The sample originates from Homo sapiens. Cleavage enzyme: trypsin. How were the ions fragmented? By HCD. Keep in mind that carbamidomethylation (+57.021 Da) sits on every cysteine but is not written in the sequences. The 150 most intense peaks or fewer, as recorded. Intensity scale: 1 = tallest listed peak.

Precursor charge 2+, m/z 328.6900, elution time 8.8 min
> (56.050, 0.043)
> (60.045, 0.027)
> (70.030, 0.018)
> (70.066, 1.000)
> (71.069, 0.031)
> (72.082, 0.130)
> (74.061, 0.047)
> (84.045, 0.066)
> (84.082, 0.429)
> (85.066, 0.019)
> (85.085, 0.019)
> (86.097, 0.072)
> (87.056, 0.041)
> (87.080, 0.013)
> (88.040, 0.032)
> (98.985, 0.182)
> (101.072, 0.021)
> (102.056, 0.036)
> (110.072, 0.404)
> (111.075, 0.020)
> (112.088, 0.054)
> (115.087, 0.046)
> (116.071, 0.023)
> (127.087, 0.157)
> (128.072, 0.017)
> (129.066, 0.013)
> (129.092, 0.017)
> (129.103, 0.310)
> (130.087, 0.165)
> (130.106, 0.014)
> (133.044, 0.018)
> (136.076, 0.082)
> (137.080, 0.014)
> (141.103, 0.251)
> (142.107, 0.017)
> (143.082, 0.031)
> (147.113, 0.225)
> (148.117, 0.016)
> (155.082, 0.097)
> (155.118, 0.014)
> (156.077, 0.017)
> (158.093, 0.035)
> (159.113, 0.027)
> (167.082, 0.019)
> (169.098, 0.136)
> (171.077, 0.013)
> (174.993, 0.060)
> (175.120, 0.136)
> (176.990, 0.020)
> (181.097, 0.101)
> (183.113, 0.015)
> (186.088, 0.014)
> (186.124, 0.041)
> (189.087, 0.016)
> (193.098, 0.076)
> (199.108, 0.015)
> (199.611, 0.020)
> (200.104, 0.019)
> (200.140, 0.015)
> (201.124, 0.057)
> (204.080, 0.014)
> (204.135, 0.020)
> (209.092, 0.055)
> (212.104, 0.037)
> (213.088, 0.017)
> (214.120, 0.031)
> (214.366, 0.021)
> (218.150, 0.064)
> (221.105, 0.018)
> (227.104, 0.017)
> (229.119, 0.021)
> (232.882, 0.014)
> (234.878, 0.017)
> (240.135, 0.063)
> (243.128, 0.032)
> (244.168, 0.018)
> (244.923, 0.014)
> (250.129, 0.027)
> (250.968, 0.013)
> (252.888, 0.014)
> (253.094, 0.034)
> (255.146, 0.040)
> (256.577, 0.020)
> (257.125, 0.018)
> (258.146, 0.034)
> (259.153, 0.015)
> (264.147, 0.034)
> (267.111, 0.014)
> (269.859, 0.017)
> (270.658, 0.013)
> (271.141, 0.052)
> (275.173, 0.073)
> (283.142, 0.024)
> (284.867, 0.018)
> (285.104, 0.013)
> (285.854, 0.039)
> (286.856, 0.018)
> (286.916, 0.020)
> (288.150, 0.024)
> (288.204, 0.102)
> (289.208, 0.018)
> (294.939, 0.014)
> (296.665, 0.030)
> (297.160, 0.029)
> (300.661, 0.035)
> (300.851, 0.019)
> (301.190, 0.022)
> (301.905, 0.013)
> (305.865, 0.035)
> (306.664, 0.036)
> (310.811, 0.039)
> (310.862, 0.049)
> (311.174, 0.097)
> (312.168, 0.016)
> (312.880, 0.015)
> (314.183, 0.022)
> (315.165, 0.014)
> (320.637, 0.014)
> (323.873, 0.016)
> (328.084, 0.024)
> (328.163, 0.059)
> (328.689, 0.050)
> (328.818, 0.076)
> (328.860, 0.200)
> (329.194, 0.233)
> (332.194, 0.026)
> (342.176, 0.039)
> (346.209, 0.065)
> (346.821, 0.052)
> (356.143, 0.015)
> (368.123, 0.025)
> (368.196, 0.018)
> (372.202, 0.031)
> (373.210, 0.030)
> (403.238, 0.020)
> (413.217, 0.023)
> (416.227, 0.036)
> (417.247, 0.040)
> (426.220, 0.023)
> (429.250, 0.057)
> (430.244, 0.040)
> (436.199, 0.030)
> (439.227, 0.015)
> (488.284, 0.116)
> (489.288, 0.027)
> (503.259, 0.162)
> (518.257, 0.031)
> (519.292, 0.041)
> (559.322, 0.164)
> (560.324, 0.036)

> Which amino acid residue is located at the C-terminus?
K (lysine).

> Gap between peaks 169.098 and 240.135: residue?
The peaks are 71.037 apart, matching alanine (A) with residue mass 71.037.

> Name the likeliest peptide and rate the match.
PAAAAGAK
Estimated probability: 90%

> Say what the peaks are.
70.066 P immonium; 84.082 K-NH3 immonium; 129.103 y1-H2O; 141.103 a2; 147.113 y1; 130.087 y1-NH3; 559.322 y7; 169.098 b2; 488.284 y6; 311.174 b4; 275.173 y3; 346.209 y4; 218.150 y2; 240.135 b3; 201.124 y2-NH3; 271.141 AAAG internal; 328.689 precursor^2+; 417.247 y5; 560.324 y7 isotope; 258.146 y3-NH3; 71.069 P immonium isotope; 214.120 AAA internal; 489.288 y6 isotope; 200.104 AAG internal; 85.085 K-NH3 immonium isotope; 142.107 a2 isotope; 148.117 y1 isotope; 439.227 b6; 200.140 y2-H2O; 130.106 y1-H2O isotope

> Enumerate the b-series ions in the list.
b2, b3, b4 and b6.

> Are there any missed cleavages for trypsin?
It has none.

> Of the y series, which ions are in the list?
y1, y2, y3, y4, y5, y6 and y7.